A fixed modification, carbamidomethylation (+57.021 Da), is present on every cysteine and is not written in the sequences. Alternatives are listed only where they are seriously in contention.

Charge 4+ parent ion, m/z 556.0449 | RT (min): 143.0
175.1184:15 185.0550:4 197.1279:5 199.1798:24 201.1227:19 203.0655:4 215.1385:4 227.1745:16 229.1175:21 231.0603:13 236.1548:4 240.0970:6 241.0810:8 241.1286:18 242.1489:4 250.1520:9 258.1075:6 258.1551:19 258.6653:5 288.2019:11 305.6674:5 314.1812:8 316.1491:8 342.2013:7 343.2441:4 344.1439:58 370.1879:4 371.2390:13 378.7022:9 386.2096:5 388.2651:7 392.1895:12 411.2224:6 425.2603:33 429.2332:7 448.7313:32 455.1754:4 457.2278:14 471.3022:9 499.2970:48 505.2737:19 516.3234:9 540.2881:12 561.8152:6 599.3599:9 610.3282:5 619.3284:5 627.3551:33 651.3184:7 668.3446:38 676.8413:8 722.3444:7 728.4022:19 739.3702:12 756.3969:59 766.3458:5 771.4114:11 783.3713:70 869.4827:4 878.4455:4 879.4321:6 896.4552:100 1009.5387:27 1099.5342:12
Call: TRLQQELDDLILDQDHLR
Match probability: 99%
Chemical formula: C94H157N29O33 | Monoisotopic mass: 2220.1499 Da | Explained intensity: 90% | Bonds covered: 16 of 17 | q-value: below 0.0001 | Organism: Sparus aurata
Matched peaks: 175.1184 y1, 199.1798 internal LI-28, 201.1227 internal LD-28, 203.0655 internal DD-28, 227.1745 internal LI, 229.1175 internal LD, 231.0603 internal DD, 240.0970 internal QE-18, 241.1286 b2-17, 242.1489 internal LQ, 250.1520 b4(2+), 258.1075 internal QE, 258.1551 b2, 288.2019 y2, 305.6674 b5-17(2+), 314.1812 b5(2+), 342.2013 internal DLI, 343.2441 a3, 344.1439 internal LDD, 370.1879 b6-17(2+), 371.2390 b3, 378.7022 b6(2+), 392.1895 y6(2+), 425.2603 y3, 448.7313 y7(2+), 457.2278 internal LDDL, 471.3022 a4, 499.2970 b4, 505.2737 y8(2+), 540.2881 y4, 561.8152 y9(2+), 599.3599 a5, 610.3282 b5-17, 619.3284 y10(2+), 627.3551 b5, 651.3184 y5-17, 668.3446 y5, 676.8413 y11(2+), 728.4022 a6, 739.3702 b6-17, 756.3969 b6, 766.3458 y6-17, 783.3713 y6, 869.4827 b7, 878.4455 y7-18, 879.4321 y7-17, 896.4552 y7, 1009.5387 y8, 1099.5342 b9

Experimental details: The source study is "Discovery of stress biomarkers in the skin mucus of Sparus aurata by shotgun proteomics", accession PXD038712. The biological material was derived from Sparus aurata. Recorded for this sample: material: skin mucus; treatment: hypoxia. Digest: trypsin. Data acquired on Q Exactive.